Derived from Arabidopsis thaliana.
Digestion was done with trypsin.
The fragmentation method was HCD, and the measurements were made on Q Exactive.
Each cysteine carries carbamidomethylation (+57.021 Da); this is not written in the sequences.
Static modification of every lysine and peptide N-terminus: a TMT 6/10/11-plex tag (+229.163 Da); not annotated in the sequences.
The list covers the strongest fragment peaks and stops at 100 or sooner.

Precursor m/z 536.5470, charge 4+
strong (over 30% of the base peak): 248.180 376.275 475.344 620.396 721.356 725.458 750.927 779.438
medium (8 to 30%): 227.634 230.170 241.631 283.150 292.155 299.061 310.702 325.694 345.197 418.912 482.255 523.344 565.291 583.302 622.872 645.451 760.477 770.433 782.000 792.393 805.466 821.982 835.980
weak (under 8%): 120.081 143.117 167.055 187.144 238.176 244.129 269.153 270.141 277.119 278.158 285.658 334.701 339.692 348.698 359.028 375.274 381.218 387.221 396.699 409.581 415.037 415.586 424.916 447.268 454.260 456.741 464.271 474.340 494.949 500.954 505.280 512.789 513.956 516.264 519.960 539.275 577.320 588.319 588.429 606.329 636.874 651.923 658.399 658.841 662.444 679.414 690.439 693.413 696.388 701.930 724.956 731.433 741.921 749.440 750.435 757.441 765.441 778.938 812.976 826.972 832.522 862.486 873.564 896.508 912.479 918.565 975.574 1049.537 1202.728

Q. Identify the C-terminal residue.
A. That is lysine (K).

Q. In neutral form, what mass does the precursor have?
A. Computed: 2142.159 Da. Method: (m/z − 1.00728) × 4.

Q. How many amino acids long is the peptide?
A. Length: 16 residues.

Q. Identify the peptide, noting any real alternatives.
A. SSTTDALSGVVFEPFK
Chance of being right: 0.99

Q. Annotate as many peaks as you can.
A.
376.28  y1
523.34  y2
620.40  y3
310.70  y3^2+
749.44  y4
896.51  y5
505.28  b3
606.33  b4
721.36  b5
792.39  b6
1049.54  b9
731.43  y4-H2O
588.32  b4-H2O
244.13  int(SGV)
120.08  Imm-F
230.17  tag ion